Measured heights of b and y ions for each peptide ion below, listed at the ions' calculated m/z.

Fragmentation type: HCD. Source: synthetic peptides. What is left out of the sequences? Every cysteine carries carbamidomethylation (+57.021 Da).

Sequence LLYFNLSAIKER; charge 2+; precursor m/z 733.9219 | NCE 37
175.12 / 320 <y1>
227.18 / 880 <b2>
304.16 / 100 <y2>
352.21 / 30 <y6^2+>
390.24 / 150 <b3>
408.75 / 40 <y7^2+>
432.26 / 170 <y3>
465.77 / 70 <y8^2+>
537.31 / 10 <b4>
539.31 / 90 <y9^2+>
545.34 / 210 <y4>
616.38 / 310 <y5>
620.84 / 60 <y10^2+>
651.35 / 20 <b5>
677.38 / 10 <y11^2+>
703.41 / 1000 <y6>
764.43 / 10 <b6>
816.49 / 480 <y7>
930.54 / 890 <y8>
1077.61 / 790 <y9>
1240.67 / 590 <y10>
1353.75 / 40 <y11>

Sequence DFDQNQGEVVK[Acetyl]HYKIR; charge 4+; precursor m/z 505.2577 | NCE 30
175.12 / 100 <y1>
263.10 / 220 <b2>
288.20 / 30 <y2>
329.20 / 20 <y7^3+>
358.71 / 110 <y5^2+>
362.23 / 10 <y8^3+>
378.13 / 80 <b3>
416.30 / 50 <y3>
424.25 / 20 <y10^3+>
443.77 / 330 <y6^2+>
493.30 / 460 <y7^2+>
504.95 / 20 <y12^3+>
506.19 / 90 <b4>
542.83 / 540 <y8^2+>
579.36 / 120 <y4>
607.36 / 230 <y9^2+>
620.23 / 70 <b5>
635.87 / 1000 <y10^2+>
699.90 / 90 <y11^2+>
716.42 / 230 <y5>
756.92 / 220 <y12^2+>
886.53 / 130 <y6>
985.59 / 60 <y7>

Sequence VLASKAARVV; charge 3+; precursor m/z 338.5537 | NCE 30
118.09 / 10 <y1>
213.16 / 50 <b2>
217.15 / 10 <y2>
322.22 / 200 <y6^2+>
365.73 / 260 <y7^2+>
373.26 / 40 <y3>
399.25 / 10 <b8^2+>
401.25 / 300 <y8^2+>
444.29 / 280 <y4>
448.79 / 30 <b9^2+>
457.79 / 140 <y9^2+>
515.33 / 1000 <y5>
643.42 / 180 <y6>
730.46 / 240 <y7>
801.49 / 70 <y8>

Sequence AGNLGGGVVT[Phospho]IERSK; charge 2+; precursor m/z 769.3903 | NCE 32
129.07 / 110 <b2>
147.11 / 70 <y1>
234.14 / 160 <y2>
243.11 / 1000 <b3>
356.19 / 200 <b4>
390.25 / 160 <y3>
413.21 / 110 <b5>
519.29 / 240 <y4>
563.29 / 180 <y10^2+>
591.80 / 80 <y11^2+>
632.37 / 150 <y5>
648.34 / 190 <y12^2+>
912.46 / 220 <y7>
1068.54 / 130 <y9>
1125.57 / 110 <y10>
1182.59 / 330 <y11>

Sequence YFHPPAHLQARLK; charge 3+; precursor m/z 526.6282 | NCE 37
147.11 / 30 <y1>
260.20 / 20 <y2>
311.14 / 30 <b2>
364.74 / 30 <y6^2+>
416.30 / 10 <y3>
425.70 / 20 <b7^2+>
433.27 / 110 <y7^2+>
448.20 / 210 <b3>
468.79 / 40 <y8^2+>
487.34 / 80 <y4>
517.32 / 370 <y9^2+>
565.84 / 1000 <y10^2+>
615.39 / 240 <y5>
634.37 / 30 <y11^2+>
713.34 / 50 <b6>
728.48 / 230 <y6>
850.40 / 20 <b7>
865.54 / 80 <y7>
936.57 / 90 <y8>
1033.63 / 160 <y9>
1130.68 / 40 <y10>

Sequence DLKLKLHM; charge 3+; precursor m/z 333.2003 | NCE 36
150.06 / 480 <y1>
229.12 / 40 <b2>
264.65 / 20 <y4^2+>
287.12 / 1000 <y2>
321.19 / 140 <y5^2+>
357.21 / 20 <b3>
385.24 / 460 <y6^2+>
400.20 / 400 <y3>
424.77 / 30 <b7^2+>
441.78 / 110 <y7^2+>
470.30 / 50 <b4>
528.30 / 290 <y4>
641.38 / 350 <y5>
769.48 / 70 <y6>

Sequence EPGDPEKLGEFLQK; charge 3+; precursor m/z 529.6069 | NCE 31
147.11 / 70 <y1>
227.10 / 140 <b2>
275.17 / 50 <y2>
388.26 / 50 <y3>
399.15 / 10 <b4>
481.79 / 90 <y8^2+>
535.32 / 110 <y4>
546.31 / 40 <y9^2+>
594.83 / 1000 <y10^2+>
652.35 / 20 <y11^2+>
664.37 / 60 <y5>
680.86 / 190 <y12^2+>
721.39 / 280 <y6>
729.39 / 20 <y13^2+>
834.47 / 150 <y7>
962.57 / 100 <y8>
1091.61 / 30 <y9>

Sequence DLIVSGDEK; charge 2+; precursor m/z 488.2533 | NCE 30
147.11 / 40 <y1>
229.12 / 560 <b2>
276.16 / 150 <y2>
342.20 / 170 <b3>
374.20 / 20 <y7^2+>
391.18 / 30 <y3>
441.27 / 10 <b4>
448.20 / 110 <y4>
535.24 / 640 <y5>
634.30 / 1000 <y6>
747.39 / 570 <y7>

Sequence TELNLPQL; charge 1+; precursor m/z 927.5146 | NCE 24
344.18 / 20 <b3>
357.21 / 1000 <y3>
458.22 / 100 <b4>
470.30 / 80 <y4>
571.31 / 330 <b5>
584.34 / 30 <y5>
668.36 / 20 <b6>
697.42 / 30 <y6>
796.42 / 40 <b7>

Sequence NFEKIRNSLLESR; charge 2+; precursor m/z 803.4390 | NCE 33
175.12 / 260 <y1>
262.12 / 180 <b2>
262.15 / 1000 <y2>
504.28 / 40 <y4>
519.26 / 10 <b4>
544.31 / 30 <y9^2+>
551.80 / 20 <b9^2+>
608.36 / 310 <y10^2+>
617.36 / 40 <y5>
632.34 / 50 <b5>
672.87 / 70 <b11^2+>
704.39 / 70 <y6>
716.38 / 30 <b12^2+>
746.42 / 40 <y12^2+>
788.44 / 140 <b6>
818.44 / 170 <y7>
902.48 / 20 <b7>
974.54 / 10 <y8>
989.52 / 10 <b8>
1102.60 / 50 <b9>
1215.72 / 60 <y10>
1344.73 / 400 <b11>
1431.76 / 50 <b12>

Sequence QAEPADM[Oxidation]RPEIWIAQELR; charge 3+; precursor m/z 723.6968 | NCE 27
200.10 / 147 <b2>
288.20 / 59 <y2>
329.15 / 177 <b3>
545.30 / 88 <y4>
616.34 / 235 <y5>
705.90 / 59 <y11^2+>
729.43 / 118 <y6>
779.41 / 235 <y12^2+>
836.93 / 88 <y13^2+>
872.45 / 118 <y14^2+>
915.50 / 59 <y7>
920.97 / 1000 <y15^2+>
985.49 / 323 <y16^2+>
1021.01 / 88 <y17^2+>

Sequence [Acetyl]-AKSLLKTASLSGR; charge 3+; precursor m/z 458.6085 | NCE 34
175.12 / 110 <y1>
216.63 / 20 <y4^2+>
232.14 / 90 <y2>
242.15 / 60 <b2>
319.17 / 420 <y3>
329.18 / 110 <b3>
392.75 / 60 <b7^2+>
410.24 / 200 <y8^2+>
428.27 / 30 <b8^2+>
432.26 / 330 <y4>
442.27 / 100 <b4>
466.78 / 70 <y9^2+>
519.29 / 1000 <y5>
523.32 / 50 <y10^2+>
555.35 / 90 <b5>
566.84 / 300 <y11^2+>
590.33 / 820 <y6>
630.89 / 60 <y12^2+>
683.45 / 40 <b6>
691.37 / 940 <y7>
819.47 / 250 <y8>
932.55 / 90 <y9>

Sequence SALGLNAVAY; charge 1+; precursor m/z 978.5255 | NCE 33
159.08 / 90 <b2>
182.08 / 110 <y1>
253.12 / 70 <y2>
272.16 / 120 <b3>
329.18 / 480 <b4>
352.19 / 40 <y3>
442.27 / 250 <b5>
556.31 / 180 <b6>
627.35 / 1000 <b7>
726.41 / 180 <b8>
797.45 / 40 <b9>

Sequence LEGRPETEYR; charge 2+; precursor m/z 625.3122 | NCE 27
175.12 / 100 <y1>
243.13 / 50 <b2>
338.18 / 610 <y2>
397.69 / 10 <y6^2+>
456.26 / 110 <b4>
504.25 / 1000 <y8^2+>
538.26 / 20 <b9^2+>
568.27 / 60 <y4>
682.35 / 80 <b6>
794.37 / 190 <y6>
912.44 / 540 <b8>
1075.51 / 70 <b9>